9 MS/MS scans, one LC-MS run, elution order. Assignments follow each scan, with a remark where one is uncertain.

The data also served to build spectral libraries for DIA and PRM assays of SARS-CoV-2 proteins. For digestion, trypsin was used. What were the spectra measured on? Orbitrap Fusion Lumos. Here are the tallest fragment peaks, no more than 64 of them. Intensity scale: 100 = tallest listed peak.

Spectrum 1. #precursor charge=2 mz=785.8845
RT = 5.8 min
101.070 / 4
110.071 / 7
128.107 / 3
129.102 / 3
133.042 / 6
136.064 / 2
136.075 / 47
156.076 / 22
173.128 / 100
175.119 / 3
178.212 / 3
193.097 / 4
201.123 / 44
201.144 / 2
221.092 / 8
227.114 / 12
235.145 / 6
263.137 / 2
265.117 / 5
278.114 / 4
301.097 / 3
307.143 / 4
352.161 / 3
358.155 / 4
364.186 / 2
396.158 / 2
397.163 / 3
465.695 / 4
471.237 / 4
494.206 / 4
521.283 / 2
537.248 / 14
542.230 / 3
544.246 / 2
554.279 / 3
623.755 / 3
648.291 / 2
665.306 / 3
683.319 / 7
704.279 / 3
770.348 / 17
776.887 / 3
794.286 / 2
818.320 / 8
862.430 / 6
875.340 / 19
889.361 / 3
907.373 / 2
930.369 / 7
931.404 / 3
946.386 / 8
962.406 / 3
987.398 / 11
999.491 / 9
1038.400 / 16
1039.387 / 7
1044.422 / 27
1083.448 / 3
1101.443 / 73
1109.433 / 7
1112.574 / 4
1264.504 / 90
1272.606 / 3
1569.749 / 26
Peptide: LGQC[Carbamidomethyl]LHTIQTEDR, high
Modifications: carbamidomethylation on C4
Bonds covered: 6 of 12
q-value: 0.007
Peaks accounted for:
- immonium Q, 101.070
- immonium H, 110.071
- immonium C(cam), 133.042
- y1, 175.119
- b5-H2O, 554.279
- y5, 648.291
- precursor-H2O++, 776.887
- y7, 862.430
- y8, 999.491
- y9, 1112.574
- y10, 1272.606

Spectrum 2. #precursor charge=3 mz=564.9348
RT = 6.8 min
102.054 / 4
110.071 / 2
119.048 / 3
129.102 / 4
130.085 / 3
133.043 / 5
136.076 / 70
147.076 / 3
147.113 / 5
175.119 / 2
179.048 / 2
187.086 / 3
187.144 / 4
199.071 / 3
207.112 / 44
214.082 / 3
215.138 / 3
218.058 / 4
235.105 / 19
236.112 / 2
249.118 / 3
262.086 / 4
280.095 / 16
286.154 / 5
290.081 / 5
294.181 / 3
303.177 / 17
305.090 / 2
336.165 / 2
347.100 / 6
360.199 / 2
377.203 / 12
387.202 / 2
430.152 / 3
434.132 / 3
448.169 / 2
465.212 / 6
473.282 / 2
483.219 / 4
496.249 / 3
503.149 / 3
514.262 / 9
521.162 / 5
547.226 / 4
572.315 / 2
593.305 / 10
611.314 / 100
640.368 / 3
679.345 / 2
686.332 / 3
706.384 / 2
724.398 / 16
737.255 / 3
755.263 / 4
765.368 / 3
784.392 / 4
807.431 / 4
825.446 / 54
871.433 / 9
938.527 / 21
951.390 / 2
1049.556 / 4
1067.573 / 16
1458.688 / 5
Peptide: YASSGC[Carbamidomethyl]EITLPHTEK, very high
Modifications: carbamidomethylation on C6
Bonds covered: 11 of 14
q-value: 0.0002
Peaks accounted for:
- immonium E, 102.054
- immonium H, 110.071
- y1-H2O, 129.102
- y1-NH3, 130.085
- immonium C(cam), 133.043
- immonium Y, 136.076
- y1, 147.113
- int IT-CO, 187.144
- a2, 207.112
- int IT, 215.138
- int GC[Carbamidomethyl], 218.058
- b2, 235.105
- y4-NH3++, 249.118
- int C[Carbamidomethyl]E-CO, 262.086
- int C[Carbamidomethyl]E, 290.081
- int SGC[Carbamidomethyl], 305.090
- int PHT, 336.165
- int GC[Carbamidomethyl]E, 347.100
- y3, 377.203
- int SGC[Carbamidomethyl]E, 434.132
- int PHTE, 465.212
- y4-H2O, 496.249
- y4, 514.262
- y5-H2O, 593.305
- y5, 611.314
- y12++, 686.332
- y6-H2O, 706.384
- y6, 724.398
- b7-H2O, 737.255
- b7, 755.263
- y14++, 765.368
- y7-H2O, 807.431
- y7, 825.446
- y8, 938.527
- b9-H2O, 951.390
- y9-H2O, 1049.556
- y9, 1067.573
- y13, 1458.688

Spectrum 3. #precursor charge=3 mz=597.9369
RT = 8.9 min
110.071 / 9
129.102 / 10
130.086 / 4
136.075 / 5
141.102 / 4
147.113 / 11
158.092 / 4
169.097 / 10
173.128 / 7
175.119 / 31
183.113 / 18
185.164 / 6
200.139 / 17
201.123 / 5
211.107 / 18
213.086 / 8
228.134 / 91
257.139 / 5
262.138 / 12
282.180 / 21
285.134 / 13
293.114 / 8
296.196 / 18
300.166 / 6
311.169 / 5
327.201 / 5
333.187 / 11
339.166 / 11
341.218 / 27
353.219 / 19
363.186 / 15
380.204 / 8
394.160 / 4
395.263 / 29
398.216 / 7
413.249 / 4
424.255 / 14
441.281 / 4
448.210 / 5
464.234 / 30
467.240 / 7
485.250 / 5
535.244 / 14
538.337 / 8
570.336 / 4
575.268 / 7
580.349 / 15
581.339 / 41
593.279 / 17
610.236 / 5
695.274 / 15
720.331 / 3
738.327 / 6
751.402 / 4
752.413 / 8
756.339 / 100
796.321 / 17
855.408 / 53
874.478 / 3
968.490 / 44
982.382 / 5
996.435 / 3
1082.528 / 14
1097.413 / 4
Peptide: HFLSLPDGETC[Carbamidomethyl]SDASR, very high
Modifications: carbamidomethylation on C11
Bonds covered: 11 of 15
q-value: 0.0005
Peaks accounted for:
- immonium H, 110.071
- y1-NH3, 158.092
- y1, 175.119
- a2, 257.139
- b2, 285.134
- y3, 333.187
- b3-H2O, 380.204
- b3, 398.216
- y4, 448.210
- b4-H2O, 467.240
- b4, 485.250
- y5, 535.244
- y6, 695.274
- y7, 796.321
- y9, 982.382
- y10, 1097.413

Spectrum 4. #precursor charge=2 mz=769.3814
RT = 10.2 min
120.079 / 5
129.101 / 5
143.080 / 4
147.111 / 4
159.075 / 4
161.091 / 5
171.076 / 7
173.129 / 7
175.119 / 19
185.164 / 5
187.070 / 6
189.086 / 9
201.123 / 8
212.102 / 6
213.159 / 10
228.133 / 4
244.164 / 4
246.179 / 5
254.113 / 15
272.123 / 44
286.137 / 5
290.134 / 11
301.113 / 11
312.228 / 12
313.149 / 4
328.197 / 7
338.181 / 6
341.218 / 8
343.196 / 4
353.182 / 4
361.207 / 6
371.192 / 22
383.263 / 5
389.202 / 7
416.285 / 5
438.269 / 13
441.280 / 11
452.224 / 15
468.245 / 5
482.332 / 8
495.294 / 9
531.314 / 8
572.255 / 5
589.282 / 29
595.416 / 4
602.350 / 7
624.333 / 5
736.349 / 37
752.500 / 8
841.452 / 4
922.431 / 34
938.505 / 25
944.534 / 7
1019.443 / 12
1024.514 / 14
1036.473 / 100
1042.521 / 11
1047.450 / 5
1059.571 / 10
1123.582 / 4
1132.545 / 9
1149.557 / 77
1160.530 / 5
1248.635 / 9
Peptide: TSTVINWFHNYR, very high
Modifications: none
Bonds covered: 10 of 11
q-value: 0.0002
Peaks accounted for:
- immonium F, 120.079
- a2, 161.091
- b2-H2O, 171.076
- int TV-CO, 173.129
- y1, 175.119
- int VI-CO, 185.164
- b2, 189.086
- int TV, 201.123
- int VI, 213.159
- int IN, 228.133
- b3-H2O, 272.123
- b3, 290.134
- y2, 338.181
- a4, 361.207
- b4-H2O, 371.192
- b4, 389.202
- y3, 452.224
- y4-NH3, 572.255
- y4, 589.282
- y5, 736.349
- y6, 922.431
- y7-NH3, 1019.443
- y7, 1036.473
- y8, 1149.557
- y9, 1248.635

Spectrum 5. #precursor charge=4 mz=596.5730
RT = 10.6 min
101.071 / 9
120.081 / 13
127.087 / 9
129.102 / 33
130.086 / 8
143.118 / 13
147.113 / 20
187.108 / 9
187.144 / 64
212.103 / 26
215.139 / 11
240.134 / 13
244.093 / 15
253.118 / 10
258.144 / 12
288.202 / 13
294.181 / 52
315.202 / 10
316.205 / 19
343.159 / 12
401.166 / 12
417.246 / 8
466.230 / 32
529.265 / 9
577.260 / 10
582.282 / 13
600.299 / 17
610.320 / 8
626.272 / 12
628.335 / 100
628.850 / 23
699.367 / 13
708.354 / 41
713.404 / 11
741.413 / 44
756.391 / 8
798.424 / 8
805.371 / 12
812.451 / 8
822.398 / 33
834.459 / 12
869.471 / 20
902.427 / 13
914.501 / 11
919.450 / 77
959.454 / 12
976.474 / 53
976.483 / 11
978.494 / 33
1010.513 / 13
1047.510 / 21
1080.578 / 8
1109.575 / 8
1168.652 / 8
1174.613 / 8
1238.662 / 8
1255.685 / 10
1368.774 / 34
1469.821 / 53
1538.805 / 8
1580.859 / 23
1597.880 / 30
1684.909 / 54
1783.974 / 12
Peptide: VSAVDQVSQTISLTRPFHNGVK, very high
Modifications: none
Bonds covered: 12 of 21
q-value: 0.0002
Peaks accounted for:
- immonium Q, 101.071
- immonium F, 120.081
- y1-H2O, 129.102
- y1-NH3, 130.086
- y1, 147.113
- b2, 187.108
- b3-H2O, 240.134
- b3, 258.144
- int VDQ, 343.159
- y4, 417.246
- b6-H2O, 582.282
- b6, 600.299
- b7, 699.367
- y7, 798.424
- y10, 1168.652
- y11-NH3, 1238.662
- y11, 1255.685
- y12, 1368.774
- y13, 1469.821
- y14-NH3, 1580.859
- y14, 1597.880
- y15, 1684.909
- y16, 1783.974

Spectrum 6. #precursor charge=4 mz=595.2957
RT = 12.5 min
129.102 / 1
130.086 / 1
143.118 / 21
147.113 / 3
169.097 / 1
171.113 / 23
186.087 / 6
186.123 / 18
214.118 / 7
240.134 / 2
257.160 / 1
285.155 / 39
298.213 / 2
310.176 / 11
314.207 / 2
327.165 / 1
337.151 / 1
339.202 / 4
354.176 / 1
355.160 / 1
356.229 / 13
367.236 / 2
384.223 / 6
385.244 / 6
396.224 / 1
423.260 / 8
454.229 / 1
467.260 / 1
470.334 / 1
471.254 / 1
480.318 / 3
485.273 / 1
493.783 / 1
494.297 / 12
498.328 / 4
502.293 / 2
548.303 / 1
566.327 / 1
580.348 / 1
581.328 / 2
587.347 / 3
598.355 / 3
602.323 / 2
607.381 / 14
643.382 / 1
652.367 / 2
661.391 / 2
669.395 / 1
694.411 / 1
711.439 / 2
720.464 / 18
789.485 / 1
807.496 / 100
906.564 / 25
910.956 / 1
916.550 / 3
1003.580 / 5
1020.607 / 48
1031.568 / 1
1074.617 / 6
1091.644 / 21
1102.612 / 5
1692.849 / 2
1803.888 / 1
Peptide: MSEPLQSVVDHMATHLGVSPSR, low
Peaks accounted for:
- y6, 602.323
- y17++, 910.956
- y16, 1692.849
- y17-NH3, 1803.888

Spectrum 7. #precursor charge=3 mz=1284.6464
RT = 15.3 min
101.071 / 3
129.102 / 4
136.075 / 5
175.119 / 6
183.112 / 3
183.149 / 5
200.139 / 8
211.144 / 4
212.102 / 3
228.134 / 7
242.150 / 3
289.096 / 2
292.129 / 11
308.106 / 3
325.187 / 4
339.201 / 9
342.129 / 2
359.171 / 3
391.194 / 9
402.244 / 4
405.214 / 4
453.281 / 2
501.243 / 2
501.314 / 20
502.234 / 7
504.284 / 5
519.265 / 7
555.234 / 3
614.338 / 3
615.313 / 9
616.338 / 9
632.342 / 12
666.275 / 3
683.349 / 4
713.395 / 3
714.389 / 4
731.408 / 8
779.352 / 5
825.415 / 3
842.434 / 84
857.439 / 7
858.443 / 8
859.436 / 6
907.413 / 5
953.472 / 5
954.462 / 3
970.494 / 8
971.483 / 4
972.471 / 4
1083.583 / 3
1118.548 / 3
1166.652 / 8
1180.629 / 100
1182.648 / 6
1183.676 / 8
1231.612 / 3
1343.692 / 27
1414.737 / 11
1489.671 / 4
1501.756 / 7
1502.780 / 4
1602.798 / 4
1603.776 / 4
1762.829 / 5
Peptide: QVYQIVKPLNPNFC[Carbamidomethyl]FLQC[Carbamidomethyl]TSAYPLQPEDVNLR, very high
Modifications: carbamidomethylation on C14 and carbamidomethylation on C18
Bonds covered: 19 of 31
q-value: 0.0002
Peaks accounted for:
- a1, 101.071
- immonium Y, 136.075
- y1, 175.119
- int PL-CO, 183.149
- a2, 200.139
- int PL, 211.144
- int NP, 212.102
- b2, 228.134
- int QI, 242.150
- int QC[Carbamidomethyl], 289.096
- int YQ, 292.129
- int FC[Carbamidomethyl], 308.106
- int PLN, 325.187
- int PLQ, 339.201
- int PED, 342.129
- int PNF, 359.171
- b3, 391.194
- y3, 402.244
- int YQI, 405.214
- int KPLN, 453.281
- b4-H2O, 501.243
- y4, 501.314
- b4-NH3, 502.234
- b4, 519.265
- b5-H2O, 614.338
- b5-NH3, 615.313
- y5, 616.338
- b5, 632.342
- int PLNPNF, 683.349
- b6-H2O, 713.395
- b6-NH3, 714.389
- b6, 731.408
- int PNFC[Carbamidomethyl]FL, 779.352
- y7-NH3, 825.415
- y7, 842.434
- y8-NH3, 953.472
- y8, 970.494
- y9, 1083.583
- b10-NH3, 1166.652
- y10, 1180.629
- b10, 1183.676
- y11, 1343.692
- y12, 1414.737
- y13, 1501.756
- y14, 1602.798
- y15, 1762.829

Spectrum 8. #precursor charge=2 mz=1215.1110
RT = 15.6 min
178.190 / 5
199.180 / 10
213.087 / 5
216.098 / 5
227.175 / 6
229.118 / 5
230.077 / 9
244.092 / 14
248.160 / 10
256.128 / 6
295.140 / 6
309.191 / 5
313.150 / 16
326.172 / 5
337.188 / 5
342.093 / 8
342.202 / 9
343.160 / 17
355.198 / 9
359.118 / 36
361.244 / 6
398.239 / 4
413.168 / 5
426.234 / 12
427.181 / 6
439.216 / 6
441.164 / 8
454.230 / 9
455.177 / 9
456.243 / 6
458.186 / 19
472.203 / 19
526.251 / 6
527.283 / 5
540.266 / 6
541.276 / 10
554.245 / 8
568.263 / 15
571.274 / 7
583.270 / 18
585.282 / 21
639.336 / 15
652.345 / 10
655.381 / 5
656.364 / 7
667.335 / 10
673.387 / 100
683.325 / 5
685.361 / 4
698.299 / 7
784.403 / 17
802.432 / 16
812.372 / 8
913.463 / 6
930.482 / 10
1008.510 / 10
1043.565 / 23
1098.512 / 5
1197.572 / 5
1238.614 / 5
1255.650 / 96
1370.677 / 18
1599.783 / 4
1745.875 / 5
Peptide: LLDNEVFDLDPDLQEPSQITK, very high
Modifications: none
Bonds covered: 13 of 20
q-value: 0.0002
Peaks accounted for:
- a2, 199.180
- int DP, 213.087
- int SQ, 216.098
- b2, 227.175
- int LD, 229.118
- int DN, 230.077
- int NE, 244.092
- y2, 248.160
- int PSQ-H2O, 295.140
- int PSQ, 313.150
- int LDP, 326.172
- b3, 342.202
- int LDN, 343.160
- int DNE, 359.118
- y3, 361.244
- int PSQI, 426.234
- b4-NH3, 439.216
- int PDLQ, 454.230
- b4, 456.243
- int DNEV, 458.186
- int LDNE, 472.203
- int PSQIT, 527.283
- b5-NH3, 568.263
- int PDLQE, 583.270
- b5, 585.282
- y6-H2O, 655.381
- y6-NH3, 656.364
- b6-NH3, 667.335
- y6, 673.387
- y7, 802.432
- y8-NH3, 913.463
- y8, 930.482
- y9, 1043.565
- y11-NH3, 1238.614
- y11, 1255.650
- y12, 1370.677
- y15, 1745.875

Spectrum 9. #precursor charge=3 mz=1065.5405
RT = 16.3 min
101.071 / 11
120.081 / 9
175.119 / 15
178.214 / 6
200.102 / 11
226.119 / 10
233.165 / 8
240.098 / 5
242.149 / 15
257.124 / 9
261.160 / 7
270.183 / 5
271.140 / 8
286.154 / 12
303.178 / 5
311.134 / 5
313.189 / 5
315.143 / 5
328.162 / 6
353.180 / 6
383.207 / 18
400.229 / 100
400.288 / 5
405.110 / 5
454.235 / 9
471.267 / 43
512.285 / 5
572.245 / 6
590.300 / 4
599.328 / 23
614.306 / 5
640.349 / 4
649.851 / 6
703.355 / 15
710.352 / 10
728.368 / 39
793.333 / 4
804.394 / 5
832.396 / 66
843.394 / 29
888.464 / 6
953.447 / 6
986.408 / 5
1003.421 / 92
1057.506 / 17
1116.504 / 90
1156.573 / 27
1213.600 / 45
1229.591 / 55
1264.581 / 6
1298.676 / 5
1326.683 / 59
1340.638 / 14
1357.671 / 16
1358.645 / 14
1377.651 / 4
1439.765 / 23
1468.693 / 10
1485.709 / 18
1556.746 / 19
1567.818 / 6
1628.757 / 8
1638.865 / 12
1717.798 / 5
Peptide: FLSAFHEPQVGLIQAAQQLLC[Carbamidomethyl]DEQAPQR, very high
Modifications: carbamidomethylation on C21
Bonds covered: 21 of 27
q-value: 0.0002
Peaks accounted for:
- immonium Q, 101.071
- immonium F, 120.081
- y1, 175.119
- int QA, 200.102
- int PQ, 226.119
- a2, 233.165
- int IQ, 242.149
- int QQ, 257.124
- b2, 261.160
- int VGL, 270.183
- int QAA, 271.140
- y2-NH3, 286.154
- y2, 303.178
- int IQA, 313.189
- int AQQ, 328.162
- y3-NH3, 383.207
- y3, 400.229
- int C[Carbamidomethyl]DE, 405.110
- y4-NH3, 454.235
- y4, 471.267
- y5, 599.328
- b6, 703.355
- y6-H2O, 710.352
- y6, 728.368
- b7, 832.396
- y7, 843.394
- y8-NH3, 986.408
- y8, 1003.421
- b9, 1057.506
- y9, 1116.504
- b10, 1156.573
- b11, 1213.600
- y10, 1229.591
- b12, 1326.683
- b13, 1439.765
- y12-NH3, 1468.693
- y12, 1485.709
- y13, 1556.746
- b14, 1567.818
- b15, 1638.865